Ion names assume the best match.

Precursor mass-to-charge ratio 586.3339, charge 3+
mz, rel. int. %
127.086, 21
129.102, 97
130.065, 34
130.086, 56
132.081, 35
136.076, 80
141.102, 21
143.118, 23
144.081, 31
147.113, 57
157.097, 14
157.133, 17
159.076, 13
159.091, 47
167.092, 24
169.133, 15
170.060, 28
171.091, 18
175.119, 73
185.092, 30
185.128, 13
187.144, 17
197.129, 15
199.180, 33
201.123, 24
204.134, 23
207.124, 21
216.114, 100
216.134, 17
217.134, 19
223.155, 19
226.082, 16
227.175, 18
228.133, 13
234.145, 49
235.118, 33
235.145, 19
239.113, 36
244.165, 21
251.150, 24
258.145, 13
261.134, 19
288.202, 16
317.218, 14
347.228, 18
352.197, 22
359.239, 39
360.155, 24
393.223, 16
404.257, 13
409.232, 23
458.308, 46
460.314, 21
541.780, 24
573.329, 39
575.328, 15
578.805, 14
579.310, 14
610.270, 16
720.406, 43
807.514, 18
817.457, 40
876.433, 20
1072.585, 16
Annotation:
ion	m/z
y1	147.113
y2	234.145
y3	347.228
y4	460.314
y7	807.514
y7^2	404.257
b4	610.270
y1-H2O	129.102
y1-NH3	130.086
y2-H2O	216.134
a1	216.114
int THL	352.197
immonium W	159.091
Call: (+57.02)-WQTHLINPHIILSK
P(correct): 35%
Next best: none
Measured neutral mass: 1755.980 Da

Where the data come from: The sample was obtained from Escherichia coli. The peptides come from proteins digested with trypsin. Which instrument and fragmentation? Q Exactive and HCD.